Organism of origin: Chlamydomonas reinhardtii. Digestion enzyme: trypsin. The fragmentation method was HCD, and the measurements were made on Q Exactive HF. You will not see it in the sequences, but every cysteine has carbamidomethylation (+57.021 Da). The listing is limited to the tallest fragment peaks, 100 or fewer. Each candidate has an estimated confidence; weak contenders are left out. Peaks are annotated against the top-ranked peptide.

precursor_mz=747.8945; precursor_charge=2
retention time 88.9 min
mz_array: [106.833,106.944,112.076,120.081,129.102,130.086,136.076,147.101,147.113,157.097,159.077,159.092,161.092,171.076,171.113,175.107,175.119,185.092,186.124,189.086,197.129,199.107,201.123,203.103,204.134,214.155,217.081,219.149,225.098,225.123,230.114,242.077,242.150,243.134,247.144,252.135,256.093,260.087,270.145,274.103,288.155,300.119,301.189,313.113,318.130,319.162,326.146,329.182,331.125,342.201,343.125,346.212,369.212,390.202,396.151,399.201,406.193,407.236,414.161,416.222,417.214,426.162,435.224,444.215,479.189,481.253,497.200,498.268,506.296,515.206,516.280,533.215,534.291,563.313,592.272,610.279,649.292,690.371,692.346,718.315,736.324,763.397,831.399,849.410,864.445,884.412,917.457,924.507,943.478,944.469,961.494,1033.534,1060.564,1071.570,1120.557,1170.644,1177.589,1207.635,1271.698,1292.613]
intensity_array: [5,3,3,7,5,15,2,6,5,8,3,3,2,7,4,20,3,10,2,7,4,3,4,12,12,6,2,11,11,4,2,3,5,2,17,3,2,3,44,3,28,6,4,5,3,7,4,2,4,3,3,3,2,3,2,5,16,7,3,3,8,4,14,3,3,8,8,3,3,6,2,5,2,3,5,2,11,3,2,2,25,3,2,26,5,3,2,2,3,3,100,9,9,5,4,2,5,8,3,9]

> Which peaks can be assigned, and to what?
y9 = 961.49; b3-18 = 270.15; b3 = 288.16; b4 = 435.22; y10 = 1060.56; b10 = 1033.53; y11 = 1207.64; b4-18 = 417.21; y9(2+) = 481.25; imm(F) = 120.08; b2-18 = 171.08; b2 = 189.09; internal ETS-18 = 300.12; y8 = 864.45; b11 = 1120.56; y9-17 = 944.47; y1 = 175.12; internal ETS = 318.13; y5 = 563.31; a5 = 506.30; y9-18 = 943.48; internal VFV = 346.21; y7 = 763.40; b5 = 534.29; y6 = 692.35; internal VPTA = 369.21; b5-18 = 516.28; a2 = 161.09

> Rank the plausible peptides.
STVFVPTAETSSLR 0.99

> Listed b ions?
b2, b3, b4, b5, b10 and b11.

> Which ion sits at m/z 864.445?
m/z 864.445 is y8: the last 8 residues (TAETSSLR), charge 1+.